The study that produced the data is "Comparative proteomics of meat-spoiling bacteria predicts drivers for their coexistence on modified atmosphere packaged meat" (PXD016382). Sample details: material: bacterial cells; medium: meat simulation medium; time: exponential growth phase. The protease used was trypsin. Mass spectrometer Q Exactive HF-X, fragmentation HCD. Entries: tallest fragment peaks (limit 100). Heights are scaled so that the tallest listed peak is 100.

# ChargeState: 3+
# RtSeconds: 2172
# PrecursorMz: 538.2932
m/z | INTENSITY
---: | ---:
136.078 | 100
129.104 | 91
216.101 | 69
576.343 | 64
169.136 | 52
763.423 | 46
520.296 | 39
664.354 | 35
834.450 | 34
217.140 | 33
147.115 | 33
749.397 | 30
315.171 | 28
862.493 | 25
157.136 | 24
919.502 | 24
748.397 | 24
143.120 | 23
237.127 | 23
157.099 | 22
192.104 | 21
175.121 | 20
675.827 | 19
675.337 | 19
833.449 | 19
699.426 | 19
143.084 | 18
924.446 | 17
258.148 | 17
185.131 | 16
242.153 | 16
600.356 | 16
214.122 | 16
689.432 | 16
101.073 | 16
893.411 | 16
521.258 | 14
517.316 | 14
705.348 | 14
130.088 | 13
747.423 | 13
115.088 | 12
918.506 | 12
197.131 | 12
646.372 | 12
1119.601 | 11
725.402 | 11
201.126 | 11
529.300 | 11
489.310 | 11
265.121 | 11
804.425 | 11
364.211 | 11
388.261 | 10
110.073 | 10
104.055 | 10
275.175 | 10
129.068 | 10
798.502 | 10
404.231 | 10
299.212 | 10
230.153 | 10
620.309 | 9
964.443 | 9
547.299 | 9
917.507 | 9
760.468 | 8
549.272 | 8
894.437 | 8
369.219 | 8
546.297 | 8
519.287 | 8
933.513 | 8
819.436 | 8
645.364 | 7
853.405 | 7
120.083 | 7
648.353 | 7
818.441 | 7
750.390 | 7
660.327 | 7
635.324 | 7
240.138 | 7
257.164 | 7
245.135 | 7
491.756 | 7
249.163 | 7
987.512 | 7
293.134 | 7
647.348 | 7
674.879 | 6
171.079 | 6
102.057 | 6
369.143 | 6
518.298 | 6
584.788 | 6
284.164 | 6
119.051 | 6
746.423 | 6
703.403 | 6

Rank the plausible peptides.
YTTKTEEAISTLQK
Certainty: confident
Alternatives: -

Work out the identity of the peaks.
- 147.115: y(1) +K
- 275.175: y(2) +Q
- 388.261: y(3) +L
- 489.310: y(4) +T
- 576.343: y(5) +S
- 689.432: y(6) +I
- 760.468: y(7) +A
- 1119.601: y(10) +TEE
- 674.879: y(12)^2+ +TK
- 725.402: y(13)^2+ +T
- 265.121: b(2) +YT
- 853.405: b(7)
- 924.446: b(8) +A
- 129.104: y(1)-H2O
- 130.088: y(1)-NH3
- 257.164: y(2)-H2O
- 258.148: y(2)-NH3
- 237.127: a(2)
- 101.073: imm. Q
- 102.057: imm. E
- 136.078: imm. Y

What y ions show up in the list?
y1, y2, y3, y4, y5, y6, y7, y10, y12 and y13.